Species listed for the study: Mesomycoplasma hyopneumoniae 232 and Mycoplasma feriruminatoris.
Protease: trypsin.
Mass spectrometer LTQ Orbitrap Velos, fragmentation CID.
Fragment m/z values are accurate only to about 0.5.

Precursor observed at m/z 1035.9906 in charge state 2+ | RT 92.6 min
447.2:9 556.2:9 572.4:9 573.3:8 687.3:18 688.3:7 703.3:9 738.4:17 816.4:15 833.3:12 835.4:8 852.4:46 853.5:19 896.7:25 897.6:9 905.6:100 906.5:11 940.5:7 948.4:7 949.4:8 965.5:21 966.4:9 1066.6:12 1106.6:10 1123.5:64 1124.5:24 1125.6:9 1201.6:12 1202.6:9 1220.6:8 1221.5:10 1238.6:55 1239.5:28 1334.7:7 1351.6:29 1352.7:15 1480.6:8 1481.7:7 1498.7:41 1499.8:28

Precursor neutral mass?
2069.967 Da, from (m/z − 1.00728) × 2.

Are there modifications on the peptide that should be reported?
None to report.

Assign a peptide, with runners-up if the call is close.
* FNPDVFLDGTINYQDQGK	0.99

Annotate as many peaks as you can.
905.6 (y16++); 1123.5 (y10); 1238.6 (y11); 852.4 (y7); 1498.7 (y13); 1351.6 (y12); 1239.5 (y11 isotope); 1499.8 (y13 isotope); 1124.5 (y10 isotope); 965.5 (y8); 853.5 (y7 isotope); 738.4 (y6); 1352.7 (y12 isotope); 816.4 (b7-NH3); 1066.6 (y9); 1201.6 (b11-H2O); 1106.6 (b10); 1221.5 (y11-NH3); 556.2 (b5-NH3); 703.3 (b6-NH3); 447.2 (y4); 966.4 (y8 isotope); 1480.6 (y13-H2O); 835.4 (y7-NH3); 573.3 (b5); 1220.6 (y11-H2O); 1334.7 (y12-NH3)

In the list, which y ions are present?
y4, y6, y7, y8, y9, y10, y11, y12, y13 and y16.

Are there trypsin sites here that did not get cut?
Missed cleavages: none.

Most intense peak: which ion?
m/z 905.6, ion y16++, the last 16 residues (PDVFLDGTINYQDQGK), charge 2+.